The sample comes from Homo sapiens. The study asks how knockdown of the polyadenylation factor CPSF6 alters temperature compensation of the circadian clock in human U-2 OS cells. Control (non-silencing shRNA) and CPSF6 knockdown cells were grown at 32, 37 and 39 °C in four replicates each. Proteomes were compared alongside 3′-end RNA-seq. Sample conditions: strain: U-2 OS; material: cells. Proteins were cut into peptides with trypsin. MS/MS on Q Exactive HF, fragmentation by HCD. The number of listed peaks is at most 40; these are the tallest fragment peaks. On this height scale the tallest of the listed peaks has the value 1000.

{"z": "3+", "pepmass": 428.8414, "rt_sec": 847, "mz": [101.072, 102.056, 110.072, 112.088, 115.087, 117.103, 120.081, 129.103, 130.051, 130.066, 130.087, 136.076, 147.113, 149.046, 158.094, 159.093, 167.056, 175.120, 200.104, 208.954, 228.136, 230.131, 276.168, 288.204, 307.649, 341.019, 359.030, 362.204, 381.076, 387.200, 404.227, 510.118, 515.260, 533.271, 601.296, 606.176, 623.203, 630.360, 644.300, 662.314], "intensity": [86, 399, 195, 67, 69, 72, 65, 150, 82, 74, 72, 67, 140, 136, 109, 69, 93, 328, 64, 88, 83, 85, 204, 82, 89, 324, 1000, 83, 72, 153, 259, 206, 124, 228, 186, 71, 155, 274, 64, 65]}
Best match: AQQELEEQTR with an iron(III) ion in place of three protons (+52.911 Da); the site is not settled
Posterior probability: 90%
Species: Homo sapiens
Peak identities:
175.120: y1
276.168: y2
404.227: y3
533.271: y4
662.314: y5
200.104: b2
510.118: b4
623.203: b5
158.094: y1-NH3
387.200: y3-NH3
515.260: y4-H2O
644.300: y5-H2O
606.176: b5-NH3
101.072: imm(Q)
102.056: imm(E)
112.088: imm(R-NH3)